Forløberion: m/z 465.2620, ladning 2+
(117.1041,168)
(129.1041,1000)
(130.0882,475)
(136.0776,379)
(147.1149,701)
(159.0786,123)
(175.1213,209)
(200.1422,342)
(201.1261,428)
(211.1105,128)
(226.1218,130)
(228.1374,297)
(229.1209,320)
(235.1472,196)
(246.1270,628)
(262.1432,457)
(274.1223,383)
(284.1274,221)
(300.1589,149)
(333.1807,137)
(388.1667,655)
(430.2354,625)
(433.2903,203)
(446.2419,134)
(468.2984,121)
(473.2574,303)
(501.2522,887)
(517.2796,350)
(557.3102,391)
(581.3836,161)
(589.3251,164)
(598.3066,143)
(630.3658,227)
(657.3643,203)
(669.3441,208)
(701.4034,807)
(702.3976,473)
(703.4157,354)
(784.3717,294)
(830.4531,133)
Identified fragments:
mz,ion
129.10,y1-H2O
130.09,y1-NH3
147.11,y1
201.13,a2
211.11,b2-H2O
229.12,b2
517.28,y4
701.40,y6
Proposed sequence: DLLAQQNK (90%) or DLALQQNK (5%)
These differ by one swap of neighbours.
Chemical formula: C39H68N12O14
Error: +12.5 ppm
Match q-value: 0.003
From protein: Large-conductance mechanosensitive channel (mscL, A0AAW9K6S6)
Residues: 122-129
Taxon: Carnobacterium maltaromaticum
Measured neutral mass: 928.509 Da
Order not shown by the fragments: D1-L2, L3-A4, Q5-N7

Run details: Digest: trypsin. These are HCD spectra acquired on Q Exactive HF-X.